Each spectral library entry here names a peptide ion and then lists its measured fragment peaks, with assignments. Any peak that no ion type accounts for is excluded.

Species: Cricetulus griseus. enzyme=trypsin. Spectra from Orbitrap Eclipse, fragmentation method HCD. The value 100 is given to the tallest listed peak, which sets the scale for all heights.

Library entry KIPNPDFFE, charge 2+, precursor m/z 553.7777
  120.080 (100.00) = Imm-F
  130.049 (9.27) = y1-H2O
  148.060 (29.37) = y1
  212.103 (9.27) = int. PN
  213.086 (5.29) = int. PD
  242.187 (5.57) = b2
  295.128 (14.16) = y2
  333.186 (3.75) = b6^2+
  360.153 (6.15) = int. PDF
  424.182 (8.14) = y3-H2O
  436.251 (2.79) = b4-NH3
  453.282 (3.67) = b4
  507.225 (3.62) = int. PDFF
  571.253 (9.16) = int. PNPDF
  654.279 (8.10) = y5
  665.359 (9.94) = b6
  718.319 (6.87) = int. PNPDFF
  784.434 (4.24) = a7
  812.430 (12.72) = b7
  865.383 (3.98) = y7
  959.498 (4.99) = b8
Certainty: 0.95

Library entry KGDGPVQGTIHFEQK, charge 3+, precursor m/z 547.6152
  257.162 (27.48) = y2-H2O
  258.143 (51.68) = y2-NH3
  275.172 (47.32) = y2
  301.151 (29.01) = b3
  344.675 (54.92) = y5^2+
  358.172 (53.69) = b4
  370.192 (16.19) = b8^2+
  401.219 (16.22) = y6^2+
  455.227 (33.59) = b5
  526.299 (28.63) = a6
  535.275 (20.70) = y9-H2O^2+
  536.275 (47.28) = b6-H2O
  537.270 (27.24) = b6-NH3
  541.615 (26.53) = prec-H2O^3+
  541.943 (80.63) = prec-NH3^3+
  545.782 (52.68) = b11^2+
  551.283 (72.80) = y4
  554.291 (92.18) = b6
  619.317 (27.66) = b12^2+
  642.349 (21.63) = y11^2+
  670.851 (22.63) = y12^2+
  671.350 (27.01) = y12^2+ isotope
  675.331 (20.44) = b13-NH3^2+
  682.355 (22.50) = b7
  683.838 (47.88) = b13^2+
  688.338 (100.00) = y5
  739.366 (39.05) = b8
  747.875 (27.70) = b14^2+
  748.372 (38.30) = y14-NH3^2+
  756.869 (44.34) = y14^2+
  801.422 (25.11) = y6
  822.412 (19.67) = b9-H2O
  840.425 (33.48) = b9
  902.477 (17.08) = y7
  936.492 (18.85) = b10-NH3
  953.495 (38.38) = b10
  959.495 (89.27) = y8
  1070.529 (36.94) = y9-NH3
  1087.566 (16.87) = y9
Certainty: 0.99

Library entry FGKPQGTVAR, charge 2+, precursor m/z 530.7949
  120.081 (5.13) = Imm-F
  175.119 (4.45) = y1
  177.102 (1.08) = a2
  186.123 (28.32) = int. GK
  205.097 (1.43) = b2
  226.119 (2.49) = int. PQ
  333.192 (6.48) = b3
  356.194 (2.05) = y7-NH3^2+
  364.705 (18.87) = y7^2+
  420.240 (1.16) = y8-NH3^2+
  428.752 (15.23) = y8^2+
  430.243 (1.53) = b4
  457.264 (5.25) = y9^2+
  503.294 (6.66) = y5
  522.285 (3.17) = prec-NH3^2+
  558.300 (1.12) = b5
  614.326 (1.53) = y6-NH3
  631.352 (5.79) = y6
  710.396 (1.48) = y7-H2O
  711.380 (2.68) = y7-NH3
  728.403 (100.00) = y7
  913.515 (1.86) = y9
Certainty: 0.99

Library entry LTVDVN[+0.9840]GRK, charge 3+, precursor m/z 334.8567
  112.086 (8.44) = Imm-R-NH3
  129.102 (51.15) = y1-H2O
  130.086 (25.14) = y1-NH3
  147.112 (28.33) = y1
  180.621 (13.09) = y3^2+
  187.144 (38.16) = a2
  197.128 (12.25) = b2-H2O
  215.139 (14.89) = b2
  238.134 (7.92) = y4^2+
  287.669 (29.06) = y5^2+
  316.150 (21.62) = int. TVD
  345.182 (43.88) = y6^2+
  360.235 (35.08) = y3
  394.713 (33.20) = y7^2+
  445.241 (30.16) = y8^2+
  457.251 (12.29) = y4-H2O
  475.261 (79.50) = y4
  574.327 (50.47) = y5
  671.346 (12.54) = y6-H2O
  689.357 (100.00) = y6
Certainty: 0.99